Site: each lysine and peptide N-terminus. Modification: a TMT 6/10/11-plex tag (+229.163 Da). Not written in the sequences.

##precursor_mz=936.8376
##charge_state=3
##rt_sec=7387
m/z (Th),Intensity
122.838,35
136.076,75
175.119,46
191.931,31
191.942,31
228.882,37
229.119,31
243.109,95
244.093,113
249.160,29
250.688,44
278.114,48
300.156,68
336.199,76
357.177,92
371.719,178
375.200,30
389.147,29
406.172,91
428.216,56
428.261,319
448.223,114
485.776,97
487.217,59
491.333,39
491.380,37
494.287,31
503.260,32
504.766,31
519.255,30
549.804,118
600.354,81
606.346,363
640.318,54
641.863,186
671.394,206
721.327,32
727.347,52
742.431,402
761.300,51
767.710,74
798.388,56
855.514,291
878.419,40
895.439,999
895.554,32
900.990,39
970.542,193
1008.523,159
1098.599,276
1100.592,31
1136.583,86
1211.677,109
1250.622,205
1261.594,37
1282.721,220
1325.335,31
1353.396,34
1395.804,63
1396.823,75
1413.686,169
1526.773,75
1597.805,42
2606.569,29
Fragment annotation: 175.119 y1 +R, 375.200 y3 +AE, 503.260 y4 +Q, 640.318 y5 +H, 727.347 y6 +S, 798.388 y7 +A, 895.439 y8 +P, 448.223 y8²⁺, 1008.523 y9 +I, 504.766 y9²⁺, 1136.583 y10 +Q, 1250.622 y11 +N, 1413.686 y12 +Y, 1526.773 y13 +I, 1597.805 y14 +A, 600.354 b3 +EQL, 671.394 b4 +A, 742.431 b5 +A, 855.514 b6 +I, 970.542 b7 +D, 1098.599 b8 +Q, 1211.677 b9 +L, 1282.721 b10 +A, 1395.804 b11 +I, 878.419 y8-NH3, 229.119 ID internal, 243.109 NQ internal, 244.093 DQ internal, 278.114 YN internal, 300.156 AID internal, 357.177 IDQ internal, 406.172 YNQ internal, 428.216 AIDQ internal, 519.255 IYNQ internal, 136.076 imm(Y)
Putative peptide: EQLAAIDQLAIYNQIPASHQAER, confident, 99%
Mods: only the fixed ones
Molecular formula: C120[13C]4H199N34[15N]O39
Error: +5.0 ppm
Matched intensity: 68%
Bonds covered: 19 of 22
Stretches of unproven order: E1-L3, A21-E22

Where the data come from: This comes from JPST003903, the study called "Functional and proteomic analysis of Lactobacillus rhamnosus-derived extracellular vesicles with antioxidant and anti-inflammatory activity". Sample: Lacticaseibacillus rhamnosus. The enzyme used for digestion was trypsin. MS/MS fragmentation: HCD.